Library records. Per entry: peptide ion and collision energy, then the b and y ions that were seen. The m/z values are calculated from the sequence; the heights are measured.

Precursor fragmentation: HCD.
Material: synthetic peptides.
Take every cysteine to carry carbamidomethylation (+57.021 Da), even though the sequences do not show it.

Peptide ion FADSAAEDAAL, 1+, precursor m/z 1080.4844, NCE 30
219.113 [59] [b2]
334.140 [100] [b3]
421.172 [35] [b4]
492.209 [81] [b5]
563.246 [50] [b6]
692.289 [52] [b7]
807.316 [55] [b8]

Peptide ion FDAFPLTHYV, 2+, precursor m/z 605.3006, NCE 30
118.086 [6] [y1]
263.103 [88] [b2]
281.150 [5] [y2]
334.140 [87] [b3]
365.200 [19] [y6^2]
418.208 [20] [y3]
481.208 [4] [b4]
519.256 [16] [y4]
632.340 [5] [y5]
729.393 [100] [y6]
876.461 [17] [y7]
947.499 [15] [y8]
1062.526 [7] [y9]

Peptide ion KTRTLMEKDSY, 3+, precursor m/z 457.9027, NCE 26
182.081 [19] [y1]
269.113 [7] [y2]
300.695 [4] [b5^2]
494.784 [4] [b8^2]
512.235 [4] [y4]
552.298 [11] [b9^2]
571.779 [7] [y9^2]
595.814 [19] [b10^2]
622.303 [100] [y10^2]
641.278 [11] [y5]
772.318 [7] [y6]

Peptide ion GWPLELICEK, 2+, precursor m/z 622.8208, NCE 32
147.113 [4] [y1]
244.108 [35] [b2]
276.155 [4] [y2]
341.161 [3] [b3]
436.186 [29] [y3]
501.270 [100] [y8^2]
549.270 [19] [y4]
662.354 [22] [y5]
791.397 [58] [y6]
904.481 [29] [y7]
1001.534 [45] [y8]

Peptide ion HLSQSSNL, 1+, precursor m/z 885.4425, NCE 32
246.145 [9] [y2]
251.150 [100] [b2]
338.182 [26] [b3]
466.241 [16] [b4]
553.273 [13] [b5]
635.299 [11] [y6]
640.305 [7] [b6]
754.348 [15] [b7]

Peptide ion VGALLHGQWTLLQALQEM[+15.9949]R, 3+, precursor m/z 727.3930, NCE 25
175.119 [20] [y1]
382.192 [7] [y6^2]
446.221 [20] [y7^2]
451.197 [27] [y3]
502.763 [20] [y8^2]
532.288 [40] [b10^2]
579.255 [73] [y4]
588.830 [53] [b11^2]
645.372 [33] [b12^2]
692.340 [93] [y5]
709.401 [53] [b13^2]
744.920 [80] [b14^2]
763.377 [93] [y6]
776.441 [7] [b8]
891.435 [100] [y7]
962.521 [20] [b9]
1004.519 [40] [y8]
1063.568 [33] [b10]
1117.603 [7] [y9]
1176.652 [53] [b11]
1289.736 [33] [b12]

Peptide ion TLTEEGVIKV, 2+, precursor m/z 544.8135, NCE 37
118.086 [6] [y1]
215.139 [76] [b2]
246.181 [100] [y2]
316.187 [10] [b3]
359.265 [43] [y3]
445.229 [2] [b4]
458.334 [4] [y4]
515.355 [25] [y5]
631.293 [2] [b6]
644.398 [25] [y6]
773.440 [19] [y7]
874.488 [74] [y8]
987.572 [4] [y9]

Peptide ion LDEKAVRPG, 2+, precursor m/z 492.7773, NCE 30
173.092 [36] [y2]
229.118 [34] [b2]
314.200 [19] [y6^2]
329.193 [24] [y3]
358.161 [10] [b3]
378.722 [52] [y7^2]
406.735 [8] [b7^2]
428.262 [30] [y4]
436.235 [63] [y8^2]
499.299 [100] [y5]
557.293 [7] [b5]
627.394 [34] [y6]
656.361 [4] [b6]
756.436 [24] [y7]

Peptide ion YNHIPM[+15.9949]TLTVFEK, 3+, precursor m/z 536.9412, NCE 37
147.113 [35] [y1]
264.632 [1] [b4^2]
276.155 [33] [y2]
278.114 [10] [b2]
313.158 [13] [b5^2]
386.676 [8] [b6^2]
415.172 [100] [b3]
419.239 [9] [y7^2]
423.224 [81] [y3]
437.200 [3] [b7^2]
522.292 [26] [y4]
528.257 [59] [b4]
541.284 [3] [y9^2]
623.340 [71] [y5]
625.309 [6] [b5]
736.424 [15] [y6]
772.345 [6] [b6]
837.472 [13] [y7]
873.392 [5] [b7]
1081.560 [2] [y9]

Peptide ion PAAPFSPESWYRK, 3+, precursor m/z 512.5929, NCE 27
147.113 [2] [y1]
169.097 [40] [b2]
240.134 [36] [b3]
303.214 [2] [y2]
326.682 [2] [y4^2]
337.187 [5] [b4]
370.198 [12] [y5^2]
466.277 [10] [y3]
483.246 [47] [y7^2]
484.255 [19] [b5]
526.762 [14] [y8^2]
571.287 [23] [b6]
600.296 [7] [y9^2]
648.822 [100] [y10^2]
652.357 [11] [y4]
684.341 [60] [y11^2]
719.859 [31] [y12^2]
739.389 [28] [y5]
797.383 [4] [b8]
868.431 [9] [y6]
884.415 [2] [b9]
965.484 [25] [y7]
1052.516 [9] [y8]
1199.584 [3] [y9]